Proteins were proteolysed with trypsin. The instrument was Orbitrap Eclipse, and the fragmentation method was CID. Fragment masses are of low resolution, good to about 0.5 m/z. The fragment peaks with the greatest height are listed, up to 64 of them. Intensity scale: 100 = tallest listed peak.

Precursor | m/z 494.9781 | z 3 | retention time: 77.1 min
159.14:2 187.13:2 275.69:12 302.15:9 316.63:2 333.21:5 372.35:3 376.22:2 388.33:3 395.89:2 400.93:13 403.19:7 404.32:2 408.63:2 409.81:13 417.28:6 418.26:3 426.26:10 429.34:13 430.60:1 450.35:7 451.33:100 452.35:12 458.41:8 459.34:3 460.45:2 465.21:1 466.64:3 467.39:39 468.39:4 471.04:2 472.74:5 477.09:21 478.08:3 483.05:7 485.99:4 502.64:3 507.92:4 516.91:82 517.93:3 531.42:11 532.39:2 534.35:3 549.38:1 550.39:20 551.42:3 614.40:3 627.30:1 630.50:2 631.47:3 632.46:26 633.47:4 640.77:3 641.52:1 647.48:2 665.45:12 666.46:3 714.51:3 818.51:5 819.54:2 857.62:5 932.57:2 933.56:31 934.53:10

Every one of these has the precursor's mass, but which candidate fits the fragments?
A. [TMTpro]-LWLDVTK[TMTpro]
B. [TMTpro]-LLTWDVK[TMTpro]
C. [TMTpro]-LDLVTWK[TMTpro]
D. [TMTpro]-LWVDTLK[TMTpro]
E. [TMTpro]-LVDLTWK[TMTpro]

[TMTpro]-LLTWDVK[TMTpro] (B). A count of matched b and y ions gives 2 for A, 12 for B, 2 for C, 5 for D and 5 for E.

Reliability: 99%
Fragment matches: 159.14: immonium W | 275.69: y2++ | 333.21: y3++ | 400.93: b4-H2O++ | 409.81: b4++ | 426.26: y4++ | 451.33: y1 | 452.35: y1 isotope | 467.39: b5++ | 477.09: y5++ | 516.91: b6++ | 531.42: b2 | 550.39: y2 | 551.42: y2 isotope | 614.40: b3-H2O | 632.46: b3 | 633.47: b3 isotope | 647.48: y3-H2O | 665.45: y3 | 666.46: y3 isotope | 818.51: b4 | 819.54: b4 isotope | 933.56: b5 | 934.53: b5 isotope